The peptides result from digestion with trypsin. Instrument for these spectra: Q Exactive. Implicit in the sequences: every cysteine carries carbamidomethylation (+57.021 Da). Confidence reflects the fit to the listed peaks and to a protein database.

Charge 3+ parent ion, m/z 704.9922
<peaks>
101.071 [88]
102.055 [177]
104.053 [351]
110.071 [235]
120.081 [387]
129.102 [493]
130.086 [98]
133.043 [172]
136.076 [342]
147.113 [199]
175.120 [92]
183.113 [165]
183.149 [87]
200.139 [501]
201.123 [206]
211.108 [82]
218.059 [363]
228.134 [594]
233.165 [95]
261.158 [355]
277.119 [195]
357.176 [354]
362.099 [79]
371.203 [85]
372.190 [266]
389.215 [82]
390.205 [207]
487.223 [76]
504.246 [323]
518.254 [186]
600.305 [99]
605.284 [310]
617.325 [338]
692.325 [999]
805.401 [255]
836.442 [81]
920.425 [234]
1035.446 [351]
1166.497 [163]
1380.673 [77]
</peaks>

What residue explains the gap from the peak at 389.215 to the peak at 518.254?
Delta = 129.039; match: glutamate (E) (residue mass 129.043).

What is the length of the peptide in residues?
Its length is 18 residues.

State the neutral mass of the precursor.
The expression (m/z − 1.00728) × 3 evaluates to 2111.955 Da.

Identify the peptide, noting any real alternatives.
NLEFLIGCMDDLSSEQNK
Est. probability: 99%
Could also be: none close

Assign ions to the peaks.
147.113 y1
261.158 y2
389.215 y3
518.254 y4
605.284 y5
692.325 y6
805.401 y7
920.425 y8
1035.446 y9
1166.497 y10
228.134 b2
357.176 b3
504.246 b4
617.325 b5
129.102 y1-H2O
130.086 y1-NH3
371.203 y3-H2O
372.190 y3-NH3
211.108 b2-NH3
487.223 b4-NH3
600.305 b5-NH3
200.139 a2
183.113 internal-LS-H2O
201.123 internal-LS
218.059 internal-GC
277.119 internal-EF
362.099 internal-MDD
101.071 immonium Q
102.055 immonium E
104.053 immonium M
120.081 immonium F
133.043 immonium C(cam)

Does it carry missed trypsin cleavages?
The peptide contains none.